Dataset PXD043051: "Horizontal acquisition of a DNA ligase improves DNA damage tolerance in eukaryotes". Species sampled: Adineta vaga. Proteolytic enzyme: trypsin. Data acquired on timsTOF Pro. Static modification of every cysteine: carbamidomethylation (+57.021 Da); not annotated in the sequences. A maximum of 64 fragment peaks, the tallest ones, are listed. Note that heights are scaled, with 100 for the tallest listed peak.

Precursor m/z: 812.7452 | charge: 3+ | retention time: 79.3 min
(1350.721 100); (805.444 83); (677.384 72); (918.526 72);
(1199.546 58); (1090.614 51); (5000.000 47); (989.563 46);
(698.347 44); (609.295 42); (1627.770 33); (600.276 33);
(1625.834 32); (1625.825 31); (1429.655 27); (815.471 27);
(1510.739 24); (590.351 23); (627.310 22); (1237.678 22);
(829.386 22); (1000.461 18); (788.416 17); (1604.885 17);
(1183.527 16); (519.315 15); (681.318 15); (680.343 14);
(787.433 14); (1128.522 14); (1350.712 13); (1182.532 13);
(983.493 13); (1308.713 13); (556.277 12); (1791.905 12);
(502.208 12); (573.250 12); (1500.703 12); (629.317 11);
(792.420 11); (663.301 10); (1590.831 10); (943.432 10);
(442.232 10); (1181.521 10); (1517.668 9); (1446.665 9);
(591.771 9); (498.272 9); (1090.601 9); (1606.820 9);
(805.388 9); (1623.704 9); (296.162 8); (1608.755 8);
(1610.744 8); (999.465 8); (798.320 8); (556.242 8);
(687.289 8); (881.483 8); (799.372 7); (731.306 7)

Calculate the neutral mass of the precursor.
(m/z − 1.00728) × 3 = 2435.214 Da.

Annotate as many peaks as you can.
m/z 296.162: b3-H2O
m/z 442.232: b4
m/z 519.315: y5
m/z 556.277: b5
m/z 590.351: y6
m/z 609.295: b6-H2O
m/z 627.310: b6
m/z 677.384: y7
m/z 680.343: b7-H2O
m/z 681.318: b7-NH3
m/z 698.347: b7
m/z 787.433: y8-H2O
m/z 788.416: y8-NH3
m/z 805.444: y8
m/z 829.386: b8
m/z 918.526: y9
m/z 943.432: b9
m/z 989.563: y10
m/z 1000.461: b10
m/z 1090.614: y11
m/z 1128.522: b11
m/z 1182.532: b12-NH3
m/z 1183.527: b12-NH3 isotope
m/z 1199.546: b12
m/z 1237.678: y12
m/z 1308.713: y13
m/z 1429.655: b14-H2O
m/z 1500.703: b15-H2O
m/z 1590.831: y16-NH3
m/z 1791.905: y18-H2O

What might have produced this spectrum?
EALQNAAMNGQAFTALQSATSALK
How sure: near certain
Other contenders: none in contention

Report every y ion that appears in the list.
y5, y6, y7, y8, y9, y10, y11, y12 and y13.